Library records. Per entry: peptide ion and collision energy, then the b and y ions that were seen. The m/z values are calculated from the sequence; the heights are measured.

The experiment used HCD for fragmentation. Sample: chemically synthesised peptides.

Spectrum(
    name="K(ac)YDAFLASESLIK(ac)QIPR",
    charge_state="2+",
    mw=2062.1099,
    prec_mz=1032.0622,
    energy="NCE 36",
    Mz=np.array([449.203,1283.732,1212.695,272.172,1396.816,996.620,683.420,334.176,796.504,1125.663,520.240,1543.884,513.314,385.256,175.119,909.588,1729.948,1614.921,667.309,851.430]),
    intensity=np.array([999,979,839,679,569,450,380,340,250,250,220,210,200,170,140,120,100,80,60,20]),
    ann=["b3","y11","y10","y2","y12","y8","y5","b2","y6","y9","b4","y13","y4","y3","y1","y7","y15","y14","b5","b7"]
)

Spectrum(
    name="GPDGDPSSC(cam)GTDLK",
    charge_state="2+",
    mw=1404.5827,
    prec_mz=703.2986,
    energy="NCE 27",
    Mz=np.array([964.440,442.157,270.108,260.197,1136.489,1146.400,155.081,482.724,674.788,1251.516,327.130,780.356,867.388,1079.467,147.113,693.324,533.293,375.224,626.242,713.274,873.304,1259.484,476.271,539.210]),
    intensity=np.array([999,739,190,160,100,100,90,90,80,80,60,60,60,60,50,50,40,30,30,30,20,20,10,10]),
    ann=["y9","b5","b3","y2","y11","b12","b2","y9(2+)","y13(2+)","y12","b4","y7","y8","y10","y1","y6","y5","y3","b7","b8","b9","b13","y4","b6"]
)

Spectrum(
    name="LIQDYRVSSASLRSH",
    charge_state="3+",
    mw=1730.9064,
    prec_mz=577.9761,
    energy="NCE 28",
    Mz=np.array([753.376,689.347,631.834,227.175,809.918,156.077,599.326,355.234,757.395,788.926,550.302,670.363,789.425]),
    intensity=np.array([999,200,160,120,110,60,30,20,20,20,10,10,10]),
    ann=["y13(2+)","y12(2+)","y11(2+)","b2","y14(2+)","y1","y5","b3","y7","b14(2+)","y10(2+)","y6","b6"]
)

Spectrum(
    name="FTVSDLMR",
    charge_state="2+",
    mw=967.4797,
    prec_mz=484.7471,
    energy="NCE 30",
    Mz=np.array([720.371,621.302,821.419,249.123,419.243,534.270,175.119,306.159,360.689]),
    intensity=np.array([999,759,330,270,210,130,90,40,20]),
    ann=["y6","y5","y7","b2","y3","y4","y1","y2","y6(2+)"]
)

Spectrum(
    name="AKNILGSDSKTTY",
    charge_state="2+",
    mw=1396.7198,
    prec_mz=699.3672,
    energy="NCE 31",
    Mz=np.array([858.384,200.139,971.468,427.266,314.182,1198.595,540.350,283.129,599.304,608.830,1084.552,182.081,799.431,801.362,1014.558,512.271,558.306,663.849,597.372,714.330,1115.605,384.177]),
    intensity=np.array([999,897,845,563,435,410,384,307,256,205,205,154,154,154,154,128,128,128,77,77,77,51]),
    ann=["y8","b2","y9","b4","b3","y11","b5","y2","y5","b12(2+)","y10","y1","b8","y7","b10","y4","b11(2+)","y12(2+)","b6","y6","b11","y3"]
)